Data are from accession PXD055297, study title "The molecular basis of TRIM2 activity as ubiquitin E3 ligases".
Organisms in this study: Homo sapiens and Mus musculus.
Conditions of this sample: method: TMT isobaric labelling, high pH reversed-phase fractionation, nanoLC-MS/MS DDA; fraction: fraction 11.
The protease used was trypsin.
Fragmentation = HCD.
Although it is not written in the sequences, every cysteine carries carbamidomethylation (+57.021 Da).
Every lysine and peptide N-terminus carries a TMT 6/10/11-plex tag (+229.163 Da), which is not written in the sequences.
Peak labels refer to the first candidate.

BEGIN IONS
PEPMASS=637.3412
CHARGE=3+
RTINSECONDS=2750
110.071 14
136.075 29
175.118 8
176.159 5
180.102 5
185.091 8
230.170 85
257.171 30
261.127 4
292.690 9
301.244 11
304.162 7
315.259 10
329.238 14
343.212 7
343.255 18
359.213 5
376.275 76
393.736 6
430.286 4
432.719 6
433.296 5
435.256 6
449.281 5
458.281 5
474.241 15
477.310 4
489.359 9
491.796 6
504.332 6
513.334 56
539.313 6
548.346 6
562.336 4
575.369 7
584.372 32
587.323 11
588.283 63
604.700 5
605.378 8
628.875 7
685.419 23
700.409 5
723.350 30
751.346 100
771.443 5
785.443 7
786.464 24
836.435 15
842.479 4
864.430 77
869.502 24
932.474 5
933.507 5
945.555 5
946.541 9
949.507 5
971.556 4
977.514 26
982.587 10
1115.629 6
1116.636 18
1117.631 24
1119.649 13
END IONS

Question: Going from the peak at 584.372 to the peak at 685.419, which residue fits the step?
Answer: The observed gap, 101.047, agrees with the residue mass of threonine (T), 101.048.

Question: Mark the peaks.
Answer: 376.28 (y1), 513.33 (y2), 257.17 (y2++), 584.37 (y3), 292.69 (y3++), 685.42 (y4), 343.21 (y4++), 786.46 (y5), 393.74 (y5++), 933.51 (y6), 359.21 (b1), 474.24 (b2), 588.28 (b3), 751.35 (b4), 864.43 (b5), 977.51 (b6), 869.50 (y6-CH4SO), 982.59 (y7-CH4SO), 723.35 (a4), 836.44 (a5), 261.13 (internal-IM[+15.9949]), 110.07 (imm H), 136.08 (imm Y), 230.17 (cleaved tag)

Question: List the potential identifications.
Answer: EDNYIIM[+15.9949]TTAHK (confident, 99%)
Probably mixed in: VEEIAAGK (2+), giving 433.30 (y2), 458.28 (b2), 504.33 (y3), 575.37 (y4), 587.32 (b3), 700.41 (b4), 771.44 (b5), 842.48 (b6), 946.54 (y7)